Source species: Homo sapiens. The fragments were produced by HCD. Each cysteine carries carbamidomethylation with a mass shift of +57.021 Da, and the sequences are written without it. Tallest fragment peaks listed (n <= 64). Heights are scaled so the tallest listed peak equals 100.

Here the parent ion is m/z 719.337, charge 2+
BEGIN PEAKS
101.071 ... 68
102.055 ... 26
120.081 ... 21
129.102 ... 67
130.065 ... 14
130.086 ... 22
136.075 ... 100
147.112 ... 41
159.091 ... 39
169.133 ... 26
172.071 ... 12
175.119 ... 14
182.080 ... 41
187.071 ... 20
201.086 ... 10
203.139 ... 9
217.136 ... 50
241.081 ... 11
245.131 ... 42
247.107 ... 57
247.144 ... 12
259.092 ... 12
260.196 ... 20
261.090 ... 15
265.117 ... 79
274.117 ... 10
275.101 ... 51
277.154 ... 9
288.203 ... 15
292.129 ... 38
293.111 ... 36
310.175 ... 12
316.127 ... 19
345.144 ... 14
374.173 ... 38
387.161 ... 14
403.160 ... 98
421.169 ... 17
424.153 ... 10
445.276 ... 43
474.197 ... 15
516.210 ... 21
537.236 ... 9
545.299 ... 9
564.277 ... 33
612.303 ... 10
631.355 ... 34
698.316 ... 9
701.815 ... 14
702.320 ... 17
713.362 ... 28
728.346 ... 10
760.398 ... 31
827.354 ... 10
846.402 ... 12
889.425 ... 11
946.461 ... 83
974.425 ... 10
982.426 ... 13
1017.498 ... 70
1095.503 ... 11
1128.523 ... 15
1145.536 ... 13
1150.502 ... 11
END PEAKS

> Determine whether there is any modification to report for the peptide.
No, none.

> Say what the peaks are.
101.07 is imm. Q | 102.06 is a1 | 129.10 is y1-H2O | 130.09 is y1-NH3 | 136.08 is imm. Y | 147.11 is y1 | 159.09 is imm. W | 187.07 is int. GE | 241.08 is int. EE-H2O | 259.09 is int. EE | 260.20 is y2 | 265.12 is a2 | 275.10 is b2-H2O | 292.13 is int. YQ | 293.11 is b2 | 316.13 is int. EW | 403.16 is b3-H2O | 421.17 is b3 | 445.28 is y4 | 474.20 is b4-H2O | 564.28 is y10-H2O++ | 631.36 is y5 | 760.40 is y6 | 946.46 is y8 | 1017.50 is y9 | 1128.52 is y10-NH3

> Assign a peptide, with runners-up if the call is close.
EYQAGEEWGQLK
Match confidence: 0.99
Other possibilities: none in contention

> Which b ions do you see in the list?
b2 and b3.

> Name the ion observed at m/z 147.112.
It is y1 at m/z 147.112: the last residue (K), charge 1+.